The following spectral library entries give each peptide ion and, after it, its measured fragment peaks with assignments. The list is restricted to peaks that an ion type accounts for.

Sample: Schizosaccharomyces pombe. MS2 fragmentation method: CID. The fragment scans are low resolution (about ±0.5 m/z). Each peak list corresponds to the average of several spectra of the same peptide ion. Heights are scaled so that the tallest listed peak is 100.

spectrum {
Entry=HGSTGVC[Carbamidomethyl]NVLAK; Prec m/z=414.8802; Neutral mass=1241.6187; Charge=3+
218.30 : 16 y2; 331.20 : 11 y3; 350.20 : 31 b7^2; 352.70 : 58 y6^2; 402.70 : 84 y7^2; 440.40 : 84 b5; 513.20 : 42 b10^2; 539.40 : 41 b6;
544.40 : 48 y5; 704.30 : 100 y6
}
Reliability: very high